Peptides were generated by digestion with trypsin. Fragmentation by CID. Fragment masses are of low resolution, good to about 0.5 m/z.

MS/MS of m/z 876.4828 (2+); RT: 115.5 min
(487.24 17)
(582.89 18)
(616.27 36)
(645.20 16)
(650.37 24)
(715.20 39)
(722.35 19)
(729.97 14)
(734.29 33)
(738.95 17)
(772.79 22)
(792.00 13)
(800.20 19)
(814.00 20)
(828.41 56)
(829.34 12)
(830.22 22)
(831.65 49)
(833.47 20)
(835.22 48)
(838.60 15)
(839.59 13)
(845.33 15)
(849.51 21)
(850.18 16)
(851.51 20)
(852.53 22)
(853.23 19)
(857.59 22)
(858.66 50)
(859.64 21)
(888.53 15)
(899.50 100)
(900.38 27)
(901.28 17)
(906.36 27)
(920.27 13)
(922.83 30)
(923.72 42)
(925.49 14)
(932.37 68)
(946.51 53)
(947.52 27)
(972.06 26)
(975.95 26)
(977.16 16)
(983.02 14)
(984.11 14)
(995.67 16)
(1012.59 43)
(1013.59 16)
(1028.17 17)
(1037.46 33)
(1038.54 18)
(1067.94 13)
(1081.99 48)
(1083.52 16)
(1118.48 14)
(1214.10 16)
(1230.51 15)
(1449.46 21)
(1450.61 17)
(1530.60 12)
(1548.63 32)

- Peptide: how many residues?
  17 amino acid residues.

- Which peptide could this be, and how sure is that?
  GTSFEFALAIVEALVGK - 0.99

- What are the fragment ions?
  487.24 → y5+
616.27 → y6+
715.20 → y7+
828.41 → y8+
899.50 → y9+
1012.59 → y10+
1083.52 → y11+
1230.51 → y12+
853.23 → b8+
1037.46 → b10+
1548.63 → b15+
835.22 → b8-H2O+
906.36 → b9-H2O+
1118.48 → b11-H2O+
829.34 → y8+ M+1
900.38 → y9+ M+1
1013.59 → y10+ M+1
1038.54 → b10+ M+1

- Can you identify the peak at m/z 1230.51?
  At m/z 1230.51 the ion is y12+, which denotes the last 12 residues (FALAIVEALVGK), charge 1+.